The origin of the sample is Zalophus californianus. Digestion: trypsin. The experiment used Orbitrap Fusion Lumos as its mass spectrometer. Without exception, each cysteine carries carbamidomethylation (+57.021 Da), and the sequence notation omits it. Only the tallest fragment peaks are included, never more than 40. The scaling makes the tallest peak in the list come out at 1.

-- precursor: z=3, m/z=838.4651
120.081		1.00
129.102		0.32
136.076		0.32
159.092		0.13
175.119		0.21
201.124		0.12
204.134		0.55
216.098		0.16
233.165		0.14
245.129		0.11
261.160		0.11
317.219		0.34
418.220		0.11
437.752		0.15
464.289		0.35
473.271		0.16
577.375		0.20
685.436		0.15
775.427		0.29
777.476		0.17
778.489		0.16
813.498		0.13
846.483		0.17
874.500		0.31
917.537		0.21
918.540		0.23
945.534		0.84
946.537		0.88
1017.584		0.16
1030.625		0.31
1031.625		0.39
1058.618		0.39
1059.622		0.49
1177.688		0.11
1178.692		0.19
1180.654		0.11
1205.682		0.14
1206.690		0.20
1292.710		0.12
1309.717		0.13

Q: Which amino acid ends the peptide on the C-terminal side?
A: Lysine, written K.

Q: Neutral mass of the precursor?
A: It is 2512.373 Da, since (m/z − 1.00728) × 3 gives that value.

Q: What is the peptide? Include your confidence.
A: FNRPFLVAIFSTNTQSILFLGK
Est. probability: 0.99

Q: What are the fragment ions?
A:
* 120.081 = imm(F)
* 129.102 = y1-18
* 201.124 = internal SI
* 204.134 = y2
* 216.098 = internal TN
* 233.165 = internal FL-28
* 245.129 = internal PF
* 261.160 = internal FL
* 317.219 = y3
* 418.220 = b3
* 437.752 = b7^2+
* 464.289 = y4
* 473.271 = b8^2+
* 577.375 = y5
* 775.427 = b6
* 874.500 = b7
* 917.537 = y17-18^2+
* 945.534 = b8
* 946.537 = b8 iso1
* 1030.625 = a9
* 1031.625 = a9 iso1
* 1058.618 = b9
* 1059.622 = b9 iso1
* 1177.688 = a10
* 1205.682 = b10
* 1206.690 = b10 iso1
* 1292.710 = b11

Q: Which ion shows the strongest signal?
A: For m/z 120.081, the assignment is imm(F): the immonium ion of phenylalanine.

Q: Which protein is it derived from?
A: Kallistatin (SERPINA4, A0A6J2B954), residues 399 to 420.

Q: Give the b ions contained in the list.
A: b3, b6, b7, b8, b9, b10 and b11.